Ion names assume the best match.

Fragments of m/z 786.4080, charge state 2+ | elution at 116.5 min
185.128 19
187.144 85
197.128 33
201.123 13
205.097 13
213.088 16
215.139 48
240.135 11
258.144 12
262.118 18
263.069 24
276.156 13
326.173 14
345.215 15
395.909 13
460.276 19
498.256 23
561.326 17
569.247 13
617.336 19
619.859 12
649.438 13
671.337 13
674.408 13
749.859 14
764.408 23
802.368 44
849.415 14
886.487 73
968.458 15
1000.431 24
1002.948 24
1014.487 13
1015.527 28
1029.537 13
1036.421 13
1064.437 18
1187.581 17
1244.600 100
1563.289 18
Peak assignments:
int(AI) 185.128
a2 187.144
b2-H2O 197.128
int(PD) 213.088
b2 215.139
y2-H2O 258.144
y2 276.156
int(PDL) 326.173
y4 460.276
int(PDLTA) 498.256
y5 561.326
y6 674.408
y8 886.487
y9 1015.527
y11 1187.581
y12 1244.600
Top candidate: ITIGGDEPDLTAIEK (99%)
Precursor error: -4.8 ppm | Share of listed intensity explained: 56% | Bonds covered: 9 of 14 | Taxon: Chlorobaculum tepidum | Order taken from the database: I1-T2, G5-D6, P8-D9, A12-I13, E14-K15

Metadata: Sampled organism(s): Chlorobaculum tepidum TLS. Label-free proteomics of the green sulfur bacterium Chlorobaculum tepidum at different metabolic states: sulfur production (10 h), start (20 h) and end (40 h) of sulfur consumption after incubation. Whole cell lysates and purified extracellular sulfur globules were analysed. Conditions of this sample: material: whole cell lysate; time: 40 hours post incubation. The enzyme used for digestion was trypsin. Fragmentation type: HCD.